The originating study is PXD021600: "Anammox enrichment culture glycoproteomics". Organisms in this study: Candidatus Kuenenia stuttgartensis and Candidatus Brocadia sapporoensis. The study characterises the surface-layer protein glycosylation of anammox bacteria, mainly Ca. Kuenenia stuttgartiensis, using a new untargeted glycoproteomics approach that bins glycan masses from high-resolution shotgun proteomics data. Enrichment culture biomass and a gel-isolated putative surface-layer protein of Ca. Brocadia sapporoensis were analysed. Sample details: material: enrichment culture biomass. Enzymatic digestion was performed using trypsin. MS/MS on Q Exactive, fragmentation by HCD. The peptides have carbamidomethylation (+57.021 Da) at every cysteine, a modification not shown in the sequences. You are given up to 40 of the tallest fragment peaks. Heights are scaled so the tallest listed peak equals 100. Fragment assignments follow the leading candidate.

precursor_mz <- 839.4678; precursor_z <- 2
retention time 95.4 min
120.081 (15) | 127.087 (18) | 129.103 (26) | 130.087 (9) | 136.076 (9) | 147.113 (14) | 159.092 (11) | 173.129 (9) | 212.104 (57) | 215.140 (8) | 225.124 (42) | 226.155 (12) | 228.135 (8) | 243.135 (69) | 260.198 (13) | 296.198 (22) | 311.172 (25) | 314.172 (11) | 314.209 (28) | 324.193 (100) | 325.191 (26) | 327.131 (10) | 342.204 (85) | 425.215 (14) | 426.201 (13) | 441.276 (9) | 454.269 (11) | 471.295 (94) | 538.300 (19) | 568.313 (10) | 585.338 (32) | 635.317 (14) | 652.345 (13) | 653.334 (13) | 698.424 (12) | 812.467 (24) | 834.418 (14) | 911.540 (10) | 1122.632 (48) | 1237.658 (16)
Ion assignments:
ion	m/z
y1 +K	147.11
y2 +L	260.20
y4 +PN	471.30
y5 +N	585.34
y6 +L	698.42
y7 +N	812.47
y8 +V	911.54
y10 +PN	1122.63
y11 +D	1237.66
b2 +[+27.9949]-IT	243.14
b3 +V	342.20
b4 +V	441.28
y1-H2O	129.10
y1-NH3	130.09
y4-NH3	454.27
y5-NH3	568.31
b2-H2O	225.12
b3-H2O	324.19
a2	215.14
a3	314.21
int(PN)	212.10
int(NL)	228.14
int(PNV)	311.17
int(VVD)	314.17
int(LNP)	325.19
int(DPN)	327.13
int(PNVN)	425.22
int(VDPN)	426.20
int(PNVNL)	538.30
int(PNVNLN)	652.35
Best hit: [+27.9949]-ITVVDPNVNLNPNLK (85%); another sequence or form (15%)
Modifications: formylation on the N-terminus
Formula: C74H124N20O24
Theoretical neutral mass: 1676.9097 Da
Error: +6.7 ppm
From protein: S-layer protein (KsCSTR_09970, A0A6G7GLF5)
Residues: 219-233
Observed mass: 1676.921 Da
Stretches of unproven order: I1-T2, P6-N7, P12-N13